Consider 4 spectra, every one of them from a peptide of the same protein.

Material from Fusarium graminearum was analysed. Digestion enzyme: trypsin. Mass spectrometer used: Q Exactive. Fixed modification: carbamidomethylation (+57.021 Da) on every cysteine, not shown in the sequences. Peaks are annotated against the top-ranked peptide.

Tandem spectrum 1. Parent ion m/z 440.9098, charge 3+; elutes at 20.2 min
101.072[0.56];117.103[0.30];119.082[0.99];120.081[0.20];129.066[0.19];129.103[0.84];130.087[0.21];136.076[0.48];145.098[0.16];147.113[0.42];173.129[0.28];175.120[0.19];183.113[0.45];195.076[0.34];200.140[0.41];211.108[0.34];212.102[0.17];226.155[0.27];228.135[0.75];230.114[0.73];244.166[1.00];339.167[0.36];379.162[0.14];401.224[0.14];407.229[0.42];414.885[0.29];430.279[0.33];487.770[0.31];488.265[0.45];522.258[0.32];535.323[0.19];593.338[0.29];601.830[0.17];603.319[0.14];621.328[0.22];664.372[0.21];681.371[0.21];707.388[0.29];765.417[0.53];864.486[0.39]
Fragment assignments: 147.113 = y1, 244.166 = y2, 407.229 = y3, 535.323 = y4, 664.372 = y5, 765.417 = y6, 864.486 = y7, 230.114 = b2, 129.103 = y1-18, 130.087 = y1-17, 226.155 = y2-18, 487.770 = y8-18^2, 488.265 = y8-17^2, 601.830 = y10-17^2, 212.102 = b2-18, 522.258 = internal TEKY, 101.072 = imm(Q), 136.076 = imm(Y)
Best hit: TQVQVTEKYPK
Match probability: 99%

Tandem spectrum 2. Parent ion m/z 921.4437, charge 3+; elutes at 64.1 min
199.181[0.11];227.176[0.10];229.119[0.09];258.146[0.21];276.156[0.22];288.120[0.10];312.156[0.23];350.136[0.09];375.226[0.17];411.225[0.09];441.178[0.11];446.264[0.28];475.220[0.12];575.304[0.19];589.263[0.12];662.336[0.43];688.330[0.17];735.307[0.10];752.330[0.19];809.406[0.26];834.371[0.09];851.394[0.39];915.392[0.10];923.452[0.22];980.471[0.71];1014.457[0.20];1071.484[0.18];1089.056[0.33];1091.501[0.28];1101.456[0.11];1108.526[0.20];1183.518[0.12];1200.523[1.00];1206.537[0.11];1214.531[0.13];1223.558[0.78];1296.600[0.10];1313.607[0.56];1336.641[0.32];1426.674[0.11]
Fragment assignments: 276.156 = y2, 375.226 = y3, 446.264 = y4, 575.304 = y5, 662.336 = y6, 809.406 = y7, 923.452 = y8, 980.471 = y9, 1108.526 = y10, 1223.558 = y11, 1336.641 = y12, 312.156 = b3, 411.225 = b4, 688.330 = b6, 851.394 = b7, 1014.457 = b8, 1071.484 = b9, 1200.523 = b10, 1313.607 = b11, 258.146 = y2-18, 1091.501 = y10-17, 1206.537 = y11-17, 834.371 = b7-17, 199.181 = internal LL-28, 227.176 = internal LL, 229.119 = internal LD, 288.120 = internal SEA, 350.136 = internal YGE, 441.178 = internal YNY, 475.220 = internal PDVY, 589.263 = internal PDVYN, 752.330 = internal PDVYNY
Best hit: VPDVYNYYGELLLDQGNFSEAVEK
Match probability: 99%

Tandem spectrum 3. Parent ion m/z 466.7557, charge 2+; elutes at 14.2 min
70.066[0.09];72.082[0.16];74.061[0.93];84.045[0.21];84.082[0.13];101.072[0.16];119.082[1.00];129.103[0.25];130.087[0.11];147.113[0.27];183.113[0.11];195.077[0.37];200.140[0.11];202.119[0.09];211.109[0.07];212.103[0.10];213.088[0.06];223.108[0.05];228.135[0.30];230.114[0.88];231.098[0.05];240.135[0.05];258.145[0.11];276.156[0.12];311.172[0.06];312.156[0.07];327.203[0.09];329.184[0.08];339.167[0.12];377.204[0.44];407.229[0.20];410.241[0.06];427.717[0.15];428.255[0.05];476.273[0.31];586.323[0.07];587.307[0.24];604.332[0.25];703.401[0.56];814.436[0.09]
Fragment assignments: 147.113 = y1, 276.156 = y2, 377.204 = y3, 476.273 = y4, 604.332 = y5, 703.401 = y6, 230.114 = b2, 329.184 = b3, 129.103 = y1-18, 130.087 = y1-17, 258.145 = y2-18, 586.323 = y5-18, 587.307 = y5-17, 814.436 = y7-17, 407.229 = y7-18^2, 212.103 = b2-18, 213.088 = b2-17, 311.172 = b3-18, 312.156 = b3-17, 74.061 = a1, 202.119 = a2, 200.140 = internal QV-28, 228.135 = internal QV, 231.098 = internal TE, 327.203 = internal VQV, 428.255 = internal VQVT, 72.082 = imm(V), 84.045 = imm(E-18), 84.082 = imm(K-17), 101.072 = imm(Q)
Best hit: TQVQVTEK
Match probability: 99%

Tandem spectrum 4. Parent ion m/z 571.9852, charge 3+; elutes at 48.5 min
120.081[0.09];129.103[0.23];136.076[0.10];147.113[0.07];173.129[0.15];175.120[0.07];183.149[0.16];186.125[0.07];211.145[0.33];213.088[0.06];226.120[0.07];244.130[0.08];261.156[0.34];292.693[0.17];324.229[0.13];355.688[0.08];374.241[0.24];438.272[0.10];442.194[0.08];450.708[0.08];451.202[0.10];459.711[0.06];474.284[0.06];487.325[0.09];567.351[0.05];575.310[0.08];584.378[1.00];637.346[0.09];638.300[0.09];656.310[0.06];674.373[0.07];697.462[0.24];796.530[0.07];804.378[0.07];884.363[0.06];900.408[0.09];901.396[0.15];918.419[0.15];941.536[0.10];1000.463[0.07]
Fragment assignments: 147.113 = y1, 261.156 = y2, 374.241 = y3, 487.325 = y4, 584.378 = y5, 292.693 = y5^2, 697.462 = y6, 796.530 = y7, 804.378 = b7, 918.419 = b8, 459.711 = b8^2, 129.103 = y1-18, 244.130 = y2-17, 567.351 = y5-17, 213.088 = b2-17, 656.310 = b6-17, 900.408 = b8-18, 901.396 = b8-17, 450.708 = b8-18^2, 451.202 = b8-17^2, 1000.463 = b9-17, 183.149 = internal LP-28, 211.145 = internal LP, 324.229 = internal LPL, 438.272 = internal PLIN
Best hit: QTKPMSMNVLPLINK
Match probability: 99%

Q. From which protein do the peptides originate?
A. Uncharacterized protein (FUG_LOCUS179095, A0A2H3GNQ7, Gibberella zeae).

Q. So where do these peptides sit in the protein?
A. VPDVYNYYGELLLDQGNFSEAVEK (467-490), QTKPMSMNVLPLINK (500-514), TQVQVTEK (591-598), TQVQVTEKYPK (591-601).

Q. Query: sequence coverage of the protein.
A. The coverage comes to 50 of 620 residues, or 8%.